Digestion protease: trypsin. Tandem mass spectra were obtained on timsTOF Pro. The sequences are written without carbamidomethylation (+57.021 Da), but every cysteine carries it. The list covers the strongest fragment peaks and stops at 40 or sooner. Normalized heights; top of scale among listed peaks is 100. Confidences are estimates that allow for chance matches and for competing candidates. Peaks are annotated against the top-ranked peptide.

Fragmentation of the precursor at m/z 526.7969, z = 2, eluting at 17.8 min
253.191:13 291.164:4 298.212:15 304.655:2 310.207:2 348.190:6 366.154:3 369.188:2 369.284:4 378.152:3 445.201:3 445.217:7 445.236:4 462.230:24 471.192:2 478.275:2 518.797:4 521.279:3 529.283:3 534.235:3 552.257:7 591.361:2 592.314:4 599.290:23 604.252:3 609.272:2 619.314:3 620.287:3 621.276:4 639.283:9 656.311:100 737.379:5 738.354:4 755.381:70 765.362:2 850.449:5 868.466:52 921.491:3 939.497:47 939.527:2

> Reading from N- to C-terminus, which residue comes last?
That is lysine (K).

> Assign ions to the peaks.
656.311 = y7, 755.381 = y8, 868.466 = y9, 939.497 = y10, 462.230 = y5, 599.290 = y6, 298.212 = b3, 639.283 = y7-NH3, 348.190 = y4, 850.449 = y9-H2O, 737.379 = y8-H2O, 291.164 = y3, 445.236 = b10-NH3 2+, 738.354 = y8-NH3, 445.201 = y5-NH3, 366.154 = int GHNG, 921.491 = y10-H2O, 591.361 = b6, 369.188 = y8-H2O 2+

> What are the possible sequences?
IALVGHNGSGK (confidence 99%)

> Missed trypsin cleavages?
None.

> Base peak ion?
The m/z 656.311 peak is y7, meaning the last 7 residues (GHNGSGK), charge 1+.

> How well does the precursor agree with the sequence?
That is an error of +1.7 ppm, since the calculated m/z is 526.7960.

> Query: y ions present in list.
y3, y4, y5, y6, y7, y8, y9 and y10.